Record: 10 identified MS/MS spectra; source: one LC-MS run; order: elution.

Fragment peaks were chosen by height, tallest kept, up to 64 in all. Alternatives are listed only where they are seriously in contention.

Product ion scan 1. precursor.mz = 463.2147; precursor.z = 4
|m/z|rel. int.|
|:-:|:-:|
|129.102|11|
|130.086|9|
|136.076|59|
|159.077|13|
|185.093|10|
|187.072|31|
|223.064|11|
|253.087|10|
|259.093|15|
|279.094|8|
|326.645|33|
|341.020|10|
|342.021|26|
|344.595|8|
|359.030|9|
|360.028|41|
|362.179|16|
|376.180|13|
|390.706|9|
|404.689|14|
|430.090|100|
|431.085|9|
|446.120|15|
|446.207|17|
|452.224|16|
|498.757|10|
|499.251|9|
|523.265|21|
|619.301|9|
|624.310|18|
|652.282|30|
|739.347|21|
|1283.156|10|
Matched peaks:
136.08  Y immonium
326.65  b5++
652.28  b5
523.27  y4
739.35  y6
624.31  y5
446.21  b8-H2O++
452.22  y3
404.69  b7++
376.18  b6++
Candidates:
- RHNEDVGTTTDTANYR - 0.90
Modified residues: none | Formula: C74H116N26O30 | Neutral mass: 1848.830 Da

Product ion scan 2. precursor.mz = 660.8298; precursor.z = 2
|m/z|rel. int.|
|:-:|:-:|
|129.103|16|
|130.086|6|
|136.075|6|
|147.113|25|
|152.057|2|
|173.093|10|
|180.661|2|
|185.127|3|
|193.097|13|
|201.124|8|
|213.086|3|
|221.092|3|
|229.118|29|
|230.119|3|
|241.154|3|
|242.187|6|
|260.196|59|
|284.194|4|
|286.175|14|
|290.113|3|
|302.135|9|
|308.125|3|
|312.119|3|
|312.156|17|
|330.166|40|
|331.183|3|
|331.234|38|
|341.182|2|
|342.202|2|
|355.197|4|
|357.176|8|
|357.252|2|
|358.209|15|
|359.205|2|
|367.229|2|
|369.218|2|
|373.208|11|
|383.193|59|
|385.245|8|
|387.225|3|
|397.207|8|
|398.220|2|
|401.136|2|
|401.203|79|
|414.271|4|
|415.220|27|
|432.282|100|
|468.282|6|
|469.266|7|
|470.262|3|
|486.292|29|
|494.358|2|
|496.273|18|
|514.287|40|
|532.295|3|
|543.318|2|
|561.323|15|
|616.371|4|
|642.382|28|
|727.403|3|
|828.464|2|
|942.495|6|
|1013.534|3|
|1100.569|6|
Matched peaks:
147.11  y1
129.10  y1-H2O
358.21  y3
193.10  a2
1100.57  y10
130.09  y1-NH3
136.08  Y immonium
942.50  y8
1013.53  y9
727.40  y6
221.09  b2
290.11  b3-H2O
308.13  b3
828.46  y7
341.18  y3-NH3
Candidates:
- GYSANTQQLPNK - 0.90
Modified residues: none | Formula: C56H89N17O20 | Neutral mass: 1319.645 Da

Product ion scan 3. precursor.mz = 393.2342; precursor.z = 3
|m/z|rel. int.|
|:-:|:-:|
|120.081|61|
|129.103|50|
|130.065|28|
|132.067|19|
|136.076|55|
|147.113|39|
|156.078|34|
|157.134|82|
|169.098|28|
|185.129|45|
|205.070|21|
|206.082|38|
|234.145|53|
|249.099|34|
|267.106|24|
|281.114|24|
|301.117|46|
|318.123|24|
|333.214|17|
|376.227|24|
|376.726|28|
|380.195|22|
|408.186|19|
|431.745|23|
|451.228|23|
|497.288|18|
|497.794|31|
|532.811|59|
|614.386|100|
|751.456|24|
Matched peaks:
614.39  y6
157.13  a2
532.81  y10++
234.15  y2
129.10  y1-H2O
185.13  b2
147.11  y1
169.10  internal PA
376.23  y7++
451.23  internal ALEH
431.75  y8-H2O++
380.20  internal LEH
497.29  y9++
333.21  y3
Candidates:
- LALEHPALVSK - 0.99
Modified residues: none | Formula: C54H92N14O15 | Neutral mass: 1176.681 Da

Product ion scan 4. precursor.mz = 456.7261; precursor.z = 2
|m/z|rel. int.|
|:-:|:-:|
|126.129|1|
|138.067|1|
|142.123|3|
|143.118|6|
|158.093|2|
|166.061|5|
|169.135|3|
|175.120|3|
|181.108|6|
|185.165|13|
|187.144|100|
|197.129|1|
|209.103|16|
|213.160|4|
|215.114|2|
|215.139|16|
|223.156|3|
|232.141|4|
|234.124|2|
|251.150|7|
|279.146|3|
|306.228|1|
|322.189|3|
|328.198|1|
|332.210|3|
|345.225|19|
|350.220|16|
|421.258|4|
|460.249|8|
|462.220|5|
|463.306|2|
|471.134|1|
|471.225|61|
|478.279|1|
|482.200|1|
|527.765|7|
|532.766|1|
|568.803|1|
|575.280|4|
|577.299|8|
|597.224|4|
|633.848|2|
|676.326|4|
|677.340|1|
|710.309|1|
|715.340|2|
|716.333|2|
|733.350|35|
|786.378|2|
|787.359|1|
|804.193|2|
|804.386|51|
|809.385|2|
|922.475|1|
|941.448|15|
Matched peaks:
345.23  y3
209.10  b2
181.11  a2
232.14  y2
175.12  y1
158.09  y1-NH3
215.11  y2-NH3
328.20  y3-NH3
Candidates:
- HAAQC(cam)LGR - 0.90
Modified residues: carbamidomethylation on C5 | Formula: C36H61N15O11S | Neutral mass: 911.438 Da
Further peaks fit a co-eluting peptide: TLVIHAGTDDLGR (3+, m/z 456.58): b2 215.14, y4 460.25, y5 575.28, y6 676.33, y7 733.35, y8 804.39, y9 941.45

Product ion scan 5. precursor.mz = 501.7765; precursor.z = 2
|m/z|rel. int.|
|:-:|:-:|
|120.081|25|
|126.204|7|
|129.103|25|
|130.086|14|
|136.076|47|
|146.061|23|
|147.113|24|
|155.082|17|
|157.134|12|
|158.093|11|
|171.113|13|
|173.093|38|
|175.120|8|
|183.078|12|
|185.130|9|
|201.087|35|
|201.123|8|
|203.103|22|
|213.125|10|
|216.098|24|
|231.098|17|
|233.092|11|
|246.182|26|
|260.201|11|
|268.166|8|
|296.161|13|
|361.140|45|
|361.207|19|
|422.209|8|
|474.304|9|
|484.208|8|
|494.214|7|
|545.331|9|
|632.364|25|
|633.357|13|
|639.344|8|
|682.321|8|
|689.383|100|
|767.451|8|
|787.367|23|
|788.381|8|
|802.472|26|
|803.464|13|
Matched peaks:
689.38  y7
173.09  a2
201.09  b2
246.18  y2
802.47  y8
632.36  y6
129.10  y1-H2O
147.11  y1
216.10  internal GSA
361.21  y3
130.09  y1-NH3
171.11  internal LG
296.16  b3-H2O
183.08  b2-H2O
157.13  internal AL-CO
545.33  y5
185.13  internal AL
Candidates:
- EALGSALDVK - 0.99
Modified residues: none | Formula: C43H75N11O16 | Neutral mass: 1001.538 Da

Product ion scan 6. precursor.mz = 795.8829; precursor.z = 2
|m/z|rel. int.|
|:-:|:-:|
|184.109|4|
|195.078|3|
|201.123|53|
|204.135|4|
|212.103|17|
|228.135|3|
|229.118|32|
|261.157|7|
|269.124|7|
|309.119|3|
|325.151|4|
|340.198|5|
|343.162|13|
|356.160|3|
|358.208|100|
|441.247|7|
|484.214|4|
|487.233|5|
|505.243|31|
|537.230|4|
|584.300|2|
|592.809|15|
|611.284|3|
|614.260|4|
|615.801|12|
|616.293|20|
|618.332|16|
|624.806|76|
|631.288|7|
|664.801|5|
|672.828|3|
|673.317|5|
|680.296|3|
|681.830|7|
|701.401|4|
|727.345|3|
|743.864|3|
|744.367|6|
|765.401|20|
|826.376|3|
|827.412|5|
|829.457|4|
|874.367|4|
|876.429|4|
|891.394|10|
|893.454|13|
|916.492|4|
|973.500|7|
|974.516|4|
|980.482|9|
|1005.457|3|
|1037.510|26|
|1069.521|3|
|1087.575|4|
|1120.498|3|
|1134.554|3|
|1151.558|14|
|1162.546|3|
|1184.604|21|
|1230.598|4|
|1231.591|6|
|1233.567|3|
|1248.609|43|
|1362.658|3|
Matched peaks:
358.21  y4
624.81  y12++
201.12  a2
1248.61  y12
229.12  b2
505.24  y5
1037.51  y10
1184.60  y12-CH4SO
765.40  y7
616.29  y12-NH3++
212.10  internal NP
618.33  y6
592.81  y12-CH4SO++
1151.56  y11
343.16  b3
893.45  y8
615.80  y12-H2O++
980.48  y9
631.29  internal PNGSQF
261.16  y3
269.12  internal PNG
441.25  y5-CH4SO
681.83  y13++
1231.59  y12-NH3
340.20  y4-H2O
673.32  y13-NH3++
484.21  internal PNGSQ
184.11  internal NP-CO
204.14  y2
876.43  y8-NH3
537.23  b5-NH3
701.40  y7-CH4SO
325.15  b3-H2O
829.46  y8-CH4SO
916.49  y9-CH4SO
1230.60  y12-H2O
680.30  b7-H2O
1362.66  y13
672.83  y13-H2O++
1233.57  b11
356.16  internal PNGS
611.28  b6
826.38  b8
228.14  internal LN
Candidates:
- DLNPNGSQFIM(ox)PGGK - 0.99
Modified residues: oxidation on M11 | Formula: C68H107N19O23S | Neutral mass: 1589.751 Da

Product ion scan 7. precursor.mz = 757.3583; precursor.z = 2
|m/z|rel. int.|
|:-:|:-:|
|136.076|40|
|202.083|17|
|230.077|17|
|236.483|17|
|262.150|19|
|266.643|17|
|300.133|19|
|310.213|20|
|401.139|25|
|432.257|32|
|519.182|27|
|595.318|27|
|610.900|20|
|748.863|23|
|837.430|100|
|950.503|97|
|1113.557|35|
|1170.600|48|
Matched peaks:
837.43  y7
950.50  y8
1170.60  y10
136.08  Y immonium
1113.56  y9
432.26  y4
595.32  y5
401.14  b4
262.15  y2
202.08  a2
230.08  b2
Candidates:
- DNNGYLNQYGLSR - 0.99
Modified residues: none | Formula: C64H96N20O23 | Neutral mass: 1512.702 Da

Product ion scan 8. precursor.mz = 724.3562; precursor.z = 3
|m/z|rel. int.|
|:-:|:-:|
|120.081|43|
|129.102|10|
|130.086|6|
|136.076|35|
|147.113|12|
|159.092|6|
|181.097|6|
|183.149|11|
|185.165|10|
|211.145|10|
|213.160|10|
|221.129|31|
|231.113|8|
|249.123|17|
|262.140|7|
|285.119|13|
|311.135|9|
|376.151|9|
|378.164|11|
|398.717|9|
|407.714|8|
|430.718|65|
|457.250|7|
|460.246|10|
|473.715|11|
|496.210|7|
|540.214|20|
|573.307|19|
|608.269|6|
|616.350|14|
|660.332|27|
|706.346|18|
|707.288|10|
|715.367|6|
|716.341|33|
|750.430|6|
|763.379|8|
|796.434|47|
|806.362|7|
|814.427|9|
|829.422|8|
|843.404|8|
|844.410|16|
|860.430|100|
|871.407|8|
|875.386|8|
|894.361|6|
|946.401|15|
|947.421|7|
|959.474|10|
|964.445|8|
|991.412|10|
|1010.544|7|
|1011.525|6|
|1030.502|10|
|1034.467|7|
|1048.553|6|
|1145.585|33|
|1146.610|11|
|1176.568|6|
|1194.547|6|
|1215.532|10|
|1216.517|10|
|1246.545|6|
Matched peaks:
860.43  y8
430.72  y8++
796.43  y8-CH4SO
120.08  F immonium
221.13  a2
249.12  b2
616.35  y6
147.11  y1
378.16  b3
129.10  y1-H2O
460.25  y4
398.72  y8-CH4SO++
231.11  b2-H2O
763.38  y7
843.40  y8-NH3
875.39  b9-H2O
964.45  b10
947.42  b10-NH3
806.36  b8
1194.55  b12-H2O
130.09  y1-NH3
Candidates:
- TFEAQTGASAFTVPM(ox)GVGQQK - 0.90
Modified residues: oxidation on M15 | Formula: C94H147N25O32S | Neutral mass: 2170.047 Da

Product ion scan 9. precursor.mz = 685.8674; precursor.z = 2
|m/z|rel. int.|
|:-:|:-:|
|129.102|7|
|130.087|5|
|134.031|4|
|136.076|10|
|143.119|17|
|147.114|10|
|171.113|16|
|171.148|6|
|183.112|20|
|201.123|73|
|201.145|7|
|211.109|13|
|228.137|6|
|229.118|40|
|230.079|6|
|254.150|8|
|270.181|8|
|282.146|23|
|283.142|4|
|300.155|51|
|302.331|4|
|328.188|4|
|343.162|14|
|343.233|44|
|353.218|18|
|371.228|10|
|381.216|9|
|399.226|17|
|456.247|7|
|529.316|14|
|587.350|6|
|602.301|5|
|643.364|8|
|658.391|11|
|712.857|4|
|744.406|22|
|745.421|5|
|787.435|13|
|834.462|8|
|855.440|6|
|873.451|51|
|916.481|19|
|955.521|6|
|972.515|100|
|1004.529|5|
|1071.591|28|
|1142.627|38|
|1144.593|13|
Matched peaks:
972.52  y8
201.12  a2
300.16  b3
873.45  y7
343.23  y3
229.12  b2
1142.63  y10
1071.59  y9
282.15  b3-H2O
744.41  y6
399.23  b4
143.12  internal VA-CO
171.11  internal VA
529.32  y4
211.11  b2-H2O
147.11  y1
381.22  b4-H2O
643.36  y5
270.18  internal VAV
129.10  y1-H2O
855.44  y7-H2O
130.09  y1-NH3
328.19  internal VVE
Candidates:
- EVAVVETNWPVK - 0.99
Modified residues: none | Formula: C63H99N15O19 | Neutral mass: 1369.720 Da
Further peaks fit a co-eluting peptide: LNDLEEALQQAK (2+, m/z 686.36): b2 228.14, b3 343.16, b4 456.25, y5 587.35, y6 658.39, y7 787.44, y8 916.48, y10 1144.59

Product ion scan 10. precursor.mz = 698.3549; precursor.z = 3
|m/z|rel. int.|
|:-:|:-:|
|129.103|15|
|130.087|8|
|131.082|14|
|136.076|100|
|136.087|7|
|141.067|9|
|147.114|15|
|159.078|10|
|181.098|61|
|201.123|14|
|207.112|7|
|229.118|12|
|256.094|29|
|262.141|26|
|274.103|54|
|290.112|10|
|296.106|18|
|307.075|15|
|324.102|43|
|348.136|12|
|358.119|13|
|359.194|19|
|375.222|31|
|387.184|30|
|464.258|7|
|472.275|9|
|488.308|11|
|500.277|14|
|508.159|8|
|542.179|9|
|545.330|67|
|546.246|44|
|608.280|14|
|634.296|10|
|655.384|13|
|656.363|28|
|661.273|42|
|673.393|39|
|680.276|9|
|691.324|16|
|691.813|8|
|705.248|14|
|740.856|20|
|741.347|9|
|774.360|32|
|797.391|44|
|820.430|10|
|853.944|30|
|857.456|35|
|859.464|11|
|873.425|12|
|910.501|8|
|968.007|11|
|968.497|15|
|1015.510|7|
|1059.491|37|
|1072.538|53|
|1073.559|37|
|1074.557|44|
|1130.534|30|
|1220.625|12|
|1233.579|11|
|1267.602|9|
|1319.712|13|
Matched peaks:
274.10  b3
1074.56  b11-NH3
797.39  y15++
546.25  y5
661.27  y6
1073.56  b11-H2O
1059.49  y10
774.36  y7
387.18  b4
853.94  y16++
1130.53  y11
256.09  b3-H2O
740.86  y14++
359.19  a4
691.32  y13++
201.12  internal DL-CO
500.28  b5
131.08  a2
1319.71  b13
873.43  y8
229.12  internal DL
1220.63  b12
968.01  y18++
634.30  y12++
159.08  b2
1267.60  y12
141.07  b2-H2O
Candidates:
- ASDLILVNHAGEVIDGGPC(cam)R - 0.99
Modified residues: carbamidomethylation on C19 | Formula: C88H145N27O30S | Neutral mass: 2092.043 Da

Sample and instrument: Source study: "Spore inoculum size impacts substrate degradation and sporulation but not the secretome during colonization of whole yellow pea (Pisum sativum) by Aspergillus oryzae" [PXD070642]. Species in the dataset: Lathyrus oleraceus and Aspergillus oryzae RIB40. Sample conditions: material: aqueous extract of colonized pea; time: 7 days; medium: whole yellow pea (solid-state fermentation). The protein sample was treated with trypsin for digestion. For these measurements the instrument was Orbitrap Exploris 480.